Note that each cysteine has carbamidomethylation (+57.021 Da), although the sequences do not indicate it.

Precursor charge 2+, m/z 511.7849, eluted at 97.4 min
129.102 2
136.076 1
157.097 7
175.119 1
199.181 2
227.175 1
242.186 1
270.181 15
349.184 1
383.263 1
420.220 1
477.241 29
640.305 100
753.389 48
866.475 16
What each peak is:
175.119 y(1)
349.184 y(3)
420.220 y(4)
477.241 y(5)
640.305 y(6)
753.389 y(7)
866.475 y(8)
157.097 b(1)
270.181 b(2)
383.263 b(3)
129.102 a(1)
242.186 a(2)
199.181 int. LI-CO
227.175 int. LI
136.076 Y immonium
Best candidate: [+43.0058]-LLIYGASSR, 85% or another sequence or form, 15%
Formula: C45H75N13O14 | Mass error: -0.4 ppm | Explained intensity: 100% | Bond coverage: 7 of 8 | Species: Homo sapiens | Precursor neutral mass: 1021.555 Da

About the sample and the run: The specimen is from Homo sapiens. Conditions of this sample: clinical group: ovarian cancer metastasis; extract: ECM enrichment, urea solubilization, trypsin digest. The proteins were cleaved with trypsin. The instrument was Q Exactive.